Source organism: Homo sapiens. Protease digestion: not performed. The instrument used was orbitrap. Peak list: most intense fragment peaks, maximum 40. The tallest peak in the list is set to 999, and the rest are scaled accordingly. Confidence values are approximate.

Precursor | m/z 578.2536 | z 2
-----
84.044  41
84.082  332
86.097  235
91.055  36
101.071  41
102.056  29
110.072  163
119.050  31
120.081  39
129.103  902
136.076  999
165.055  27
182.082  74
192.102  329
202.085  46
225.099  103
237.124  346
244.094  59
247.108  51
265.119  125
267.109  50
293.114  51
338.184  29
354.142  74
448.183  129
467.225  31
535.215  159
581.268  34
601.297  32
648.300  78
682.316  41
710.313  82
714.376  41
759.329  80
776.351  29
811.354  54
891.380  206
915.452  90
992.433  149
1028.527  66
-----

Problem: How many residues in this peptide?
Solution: 9 amino acid residues.

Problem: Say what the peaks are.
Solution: 84.044 [Q-NH3 immonium] | 101.071 [Q immonium] | 120.081 [F immonium] | 136.076 [Y immonium] | 182.082 [y1] | 237.124 [a2] | 247.108 [b2-H2O] | 265.119 [b2] | 448.183 [internal DQGF] | 467.225 [internal GFVY] | 648.300 [y5] | 759.329 [y6-NH3] | 776.351 [y6] | 811.354 [b7] | 891.380 [y7]

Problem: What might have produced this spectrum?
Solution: TYDQGFVYY
Certainty: 0.99
Next best: none

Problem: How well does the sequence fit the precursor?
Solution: That is an error of +0.5 ppm, since the calculated m/z is 578.2533.

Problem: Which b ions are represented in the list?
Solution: b2 and b7.

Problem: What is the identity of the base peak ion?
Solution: The peak at m/z 136.076 belongs to Y immonium, i.e. the immonium ion of tyrosine.

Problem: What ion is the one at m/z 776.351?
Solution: The ion observed at m/z 776.351 is y6. It represents the last 6 residues (QGFVYY), charge 1+.